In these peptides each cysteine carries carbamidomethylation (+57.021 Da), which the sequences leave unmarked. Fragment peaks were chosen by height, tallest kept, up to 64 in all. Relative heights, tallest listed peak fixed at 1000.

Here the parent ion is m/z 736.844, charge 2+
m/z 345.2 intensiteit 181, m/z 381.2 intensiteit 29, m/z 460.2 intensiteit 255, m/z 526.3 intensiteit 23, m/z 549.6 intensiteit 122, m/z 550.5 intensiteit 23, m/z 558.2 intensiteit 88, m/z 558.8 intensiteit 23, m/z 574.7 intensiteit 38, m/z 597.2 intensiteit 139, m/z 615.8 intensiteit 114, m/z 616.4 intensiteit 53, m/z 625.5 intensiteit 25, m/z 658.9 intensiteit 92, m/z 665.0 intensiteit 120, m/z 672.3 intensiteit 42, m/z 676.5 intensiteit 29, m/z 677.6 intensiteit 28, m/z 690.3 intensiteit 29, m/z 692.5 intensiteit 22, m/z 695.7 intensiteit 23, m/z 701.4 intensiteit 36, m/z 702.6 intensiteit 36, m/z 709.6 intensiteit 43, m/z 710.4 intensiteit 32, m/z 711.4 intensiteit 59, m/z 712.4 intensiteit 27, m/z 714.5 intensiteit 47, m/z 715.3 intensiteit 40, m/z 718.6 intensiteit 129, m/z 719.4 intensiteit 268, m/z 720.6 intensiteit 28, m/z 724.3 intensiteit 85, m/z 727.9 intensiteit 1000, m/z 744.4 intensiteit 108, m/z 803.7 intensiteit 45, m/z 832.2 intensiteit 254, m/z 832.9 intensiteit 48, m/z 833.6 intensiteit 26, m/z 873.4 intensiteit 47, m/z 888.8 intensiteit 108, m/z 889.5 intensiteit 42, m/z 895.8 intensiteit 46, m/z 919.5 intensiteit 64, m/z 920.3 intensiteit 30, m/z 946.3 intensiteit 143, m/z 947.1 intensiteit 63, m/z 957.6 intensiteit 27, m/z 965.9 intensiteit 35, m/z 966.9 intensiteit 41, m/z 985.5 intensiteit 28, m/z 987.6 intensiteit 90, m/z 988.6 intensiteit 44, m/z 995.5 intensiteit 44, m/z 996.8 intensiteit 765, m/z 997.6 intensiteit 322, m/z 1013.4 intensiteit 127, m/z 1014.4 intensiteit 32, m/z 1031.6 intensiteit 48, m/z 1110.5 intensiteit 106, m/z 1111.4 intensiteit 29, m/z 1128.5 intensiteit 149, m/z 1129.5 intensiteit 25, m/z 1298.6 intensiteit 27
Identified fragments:
* 345.2 = y3 +GIR
* 460.2 = y4 +N(deam)
* 597.2 = y5 +H
* 744.4 = y6 +F
* 873.4 = y7 +E
* 987.6 = y8 +N
* 558.2 = y9++ +Q
* 615.8 = y10++ +D
* 672.3 = y11++ +L
* 1013.4 = b8
* 1128.5 = b9 +N(deam)
* 1298.6 = b11 +GI
* 711.4 = b6-H2O
* 995.5 = b8-H2O
* 1110.5 = b9-H2O
* 727.9 = parent-H2O++
* 988.6 = y8 13C
* 1014.4 = b8 13C
* 1129.5 = b9 13C
Proposed sequence: ELDQNEFHN(deam)GIR
Estimated confidence: very strong, 99%
Modified residues: deamidation on N9 | Molecular formula: C62H93N19O23 | Explained intensity: 43% | Bond coverage: 10 of 11 | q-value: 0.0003 | Species: Staphylococcus aureus | Neutral mass: 1471.673 Da

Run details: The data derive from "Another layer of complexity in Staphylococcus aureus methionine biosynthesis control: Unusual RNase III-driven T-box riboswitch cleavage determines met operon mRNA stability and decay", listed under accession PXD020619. The sample analysed here came from Staphylococcus aureus subsp. aureus str. Newman. Recorded for this sample: strain: Newman; material: cells; medium: chemically defined medium without methionine; treatment: methionine addition after methionine deprivation; dose: 10 mM methionine; time: 240 min after methionine addition; method: Orbitrap Elite, label-free. The protease used was trypsin. The peptide ions were fragmented by CID. Expect fragment mass errors of up to 0.5 m/z.